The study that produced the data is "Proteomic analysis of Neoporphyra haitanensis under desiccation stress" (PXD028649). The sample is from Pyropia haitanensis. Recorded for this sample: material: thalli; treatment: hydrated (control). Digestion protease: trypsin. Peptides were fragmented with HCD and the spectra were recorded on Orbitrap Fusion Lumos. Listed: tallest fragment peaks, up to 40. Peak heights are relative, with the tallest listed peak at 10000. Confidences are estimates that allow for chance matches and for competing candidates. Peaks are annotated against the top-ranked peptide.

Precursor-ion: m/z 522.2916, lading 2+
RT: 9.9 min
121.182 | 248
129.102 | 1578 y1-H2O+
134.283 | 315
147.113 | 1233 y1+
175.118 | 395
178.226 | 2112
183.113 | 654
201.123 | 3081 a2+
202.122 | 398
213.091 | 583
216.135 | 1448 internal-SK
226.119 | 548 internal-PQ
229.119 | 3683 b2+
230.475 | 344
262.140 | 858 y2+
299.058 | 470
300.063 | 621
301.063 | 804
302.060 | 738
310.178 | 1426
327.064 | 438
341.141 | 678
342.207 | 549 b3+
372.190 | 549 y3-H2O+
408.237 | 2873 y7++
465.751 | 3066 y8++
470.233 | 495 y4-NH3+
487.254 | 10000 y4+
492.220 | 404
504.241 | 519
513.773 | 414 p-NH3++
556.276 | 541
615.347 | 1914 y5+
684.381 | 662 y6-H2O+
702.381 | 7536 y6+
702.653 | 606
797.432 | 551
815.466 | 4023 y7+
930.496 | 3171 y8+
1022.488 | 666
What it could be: {"LDISKPQDK": "99%"}
PTMs: none
Elemental formula: C45H78N12O16
Calculated mass: 1042.5659 Da
Precursor error: +2.7 ppm
Share of listed intensity explained: 78%
Cleavages seen: 7 of 8
Protein match: Uncharacterized protein (I4F81_001533, A0ACC3BLS6)
Location: 839-847
Neutral mass: 1042.569 Da